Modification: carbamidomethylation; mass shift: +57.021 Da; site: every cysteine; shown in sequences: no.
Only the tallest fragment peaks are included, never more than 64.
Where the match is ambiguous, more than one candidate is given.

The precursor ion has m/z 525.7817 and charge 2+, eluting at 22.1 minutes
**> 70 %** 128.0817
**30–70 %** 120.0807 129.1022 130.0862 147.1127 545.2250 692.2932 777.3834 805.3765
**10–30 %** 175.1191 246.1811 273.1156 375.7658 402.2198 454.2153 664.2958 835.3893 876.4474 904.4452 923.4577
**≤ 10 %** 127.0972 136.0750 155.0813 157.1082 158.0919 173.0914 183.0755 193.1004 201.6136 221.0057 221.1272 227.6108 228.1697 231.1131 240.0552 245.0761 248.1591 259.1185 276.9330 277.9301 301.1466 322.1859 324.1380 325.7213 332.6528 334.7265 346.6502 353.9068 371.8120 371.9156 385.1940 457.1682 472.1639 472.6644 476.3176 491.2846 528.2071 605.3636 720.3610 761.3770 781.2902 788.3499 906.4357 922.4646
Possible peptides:
1) RNNCFLVK (prob. 95%)
Calculated monoisotopic mass: 1049.5440 Da; Error: +4.6 ppm; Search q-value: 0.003; Neutral mass: 1049.549 Da
Identified fragments: {"y1": 147.1127, "y2": 246.1811, "b3": 385.1940, "b4": 545.2250, "b4++": 273.1156, "b5": 692.2932, "b5++": 346.6502, "b6": 805.3765, "b7": 904.4452, "y1-H2O": 129.1022, "y1-NH3": 130.0862, "y2-H2O": 228.1697, "b6-NH3": 788.3499, "a5": 664.2958, "a6": 777.3834, "a7": 876.4474, "Imm-F": 120.0807}

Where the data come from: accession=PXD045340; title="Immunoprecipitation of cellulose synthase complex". The sample was sourced from Arabidopsis thaliana. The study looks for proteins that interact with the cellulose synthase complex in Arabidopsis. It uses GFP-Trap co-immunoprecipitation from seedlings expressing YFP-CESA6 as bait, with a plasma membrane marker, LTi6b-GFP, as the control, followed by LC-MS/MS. The protease used was trypsin. Mass spectrometer: Q Exactive. Fragmentation method: HCD.